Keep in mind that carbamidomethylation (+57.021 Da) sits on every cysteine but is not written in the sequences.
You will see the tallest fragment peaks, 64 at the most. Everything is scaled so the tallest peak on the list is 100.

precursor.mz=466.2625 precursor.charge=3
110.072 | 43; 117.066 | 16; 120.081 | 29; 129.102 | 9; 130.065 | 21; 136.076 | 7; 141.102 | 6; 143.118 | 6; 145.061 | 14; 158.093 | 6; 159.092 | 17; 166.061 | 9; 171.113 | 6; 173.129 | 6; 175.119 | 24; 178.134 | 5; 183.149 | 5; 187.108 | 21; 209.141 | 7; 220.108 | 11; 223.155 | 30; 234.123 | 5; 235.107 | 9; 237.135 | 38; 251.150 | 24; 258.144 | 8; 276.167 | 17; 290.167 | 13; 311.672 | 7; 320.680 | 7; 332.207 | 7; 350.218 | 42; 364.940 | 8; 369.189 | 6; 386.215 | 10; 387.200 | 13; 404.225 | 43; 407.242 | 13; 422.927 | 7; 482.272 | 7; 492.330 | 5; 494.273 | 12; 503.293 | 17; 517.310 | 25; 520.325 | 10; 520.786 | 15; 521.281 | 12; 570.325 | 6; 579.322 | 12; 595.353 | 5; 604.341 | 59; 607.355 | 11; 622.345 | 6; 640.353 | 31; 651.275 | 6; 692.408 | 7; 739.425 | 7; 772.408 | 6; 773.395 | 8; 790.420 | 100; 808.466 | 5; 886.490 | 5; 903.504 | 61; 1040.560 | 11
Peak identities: 110.072 -> H immonium; 117.066 -> a2; 143.118 -> internal GL-CO; 145.061 -> b2; 158.093 -> y1-NH3; 159.092 -> W immonium; 171.113 -> internal GL; 175.119 -> y1; 209.141 -> internal VH-CO; 223.155 -> internal HI-CO; 237.135 -> internal VH; 251.150 -> internal HI; 258.144 -> b3; 276.167 -> y2; 350.218 -> internal LVH; 386.215 -> y3-H2O; 387.200 -> y3-NH3; 404.225 -> y3; 407.242 -> internal GLVH; 494.273 -> b5; 517.310 -> y4; 520.786 -> y8²⁺; 570.325 -> y9²⁺; 604.341 -> y5; 607.355 -> b6; 772.408 -> y6-H2O; 773.395 -> y6-NH3; 790.420 -> y6; 903.504 -> y7; 1040.560 -> y8
Putative peptide: SGLVHIWSLQTR
Assignment confidence: 0.99
Formula: C63H101N19O17
Calculated monoisotopic mass: 1395.7623 Da
Error: +2.4 ppm
Explained intensity: 67%
Source protein: Guanine nucleotide-binding protein subunit beta-like protein 1 (GNB1L, Q9BYB4)
Location: 46-57
Protein's organism: Homo sapiens
Residues whose order the peaks leave open: S1-G2

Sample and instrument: The biological source of the sample is Homo sapiens. Fragmented by HCD.